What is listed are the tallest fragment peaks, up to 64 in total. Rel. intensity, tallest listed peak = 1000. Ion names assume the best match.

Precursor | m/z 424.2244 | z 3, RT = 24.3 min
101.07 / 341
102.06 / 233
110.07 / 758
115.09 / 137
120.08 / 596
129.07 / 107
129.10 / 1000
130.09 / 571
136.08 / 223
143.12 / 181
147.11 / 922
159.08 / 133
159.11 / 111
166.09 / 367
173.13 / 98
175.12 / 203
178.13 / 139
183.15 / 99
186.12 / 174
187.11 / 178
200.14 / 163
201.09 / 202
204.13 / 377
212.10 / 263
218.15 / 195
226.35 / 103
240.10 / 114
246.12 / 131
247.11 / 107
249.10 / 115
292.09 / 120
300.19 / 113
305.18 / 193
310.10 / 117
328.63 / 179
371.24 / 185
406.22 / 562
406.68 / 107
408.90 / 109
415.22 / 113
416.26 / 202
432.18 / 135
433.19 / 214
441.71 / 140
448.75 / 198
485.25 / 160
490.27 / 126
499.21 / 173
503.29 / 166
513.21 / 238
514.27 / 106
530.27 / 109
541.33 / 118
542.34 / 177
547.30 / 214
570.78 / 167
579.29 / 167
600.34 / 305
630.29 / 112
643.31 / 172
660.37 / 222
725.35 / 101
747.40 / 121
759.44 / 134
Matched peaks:
* 147.11 = y1+ +K
* 204.13 = y2+ +G
* 305.18 = y3+ +T
* 660.37 = y6+ +NIQ
* 759.44 = y7+ +V
* 448.75 = y8++ +H
* 579.29 = y10++ +NM(+15.99)
* 725.35 = b6+
* 129.10 = y1-H2O+
* 130.09 = y1-NH3+
* 186.12 = y2-H2O+
* 187.11 = y2-NH3+
* 547.30 = y10-CH4SO++
* 570.78 = y10-NH3++
* 200.14 = a2+
* 101.07 = imm Q
* 110.07 = imm H
Proposed peptide: LNM(+15.99)HVNIQTGK [near certain, 99%]
Molecular formula: C53H91N17O17S; Monoisotopic mass: 1269.6500 Da; Mass error: +1.1 ppm; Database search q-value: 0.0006; Source protein: Amyloid beta precursor like protein 2 (APLP2, Q06481); Organism: Homo sapiens

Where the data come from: Organism of origin: Homo sapiens. The digest was prepared with trypsin. Precursors were fragmented using HCD.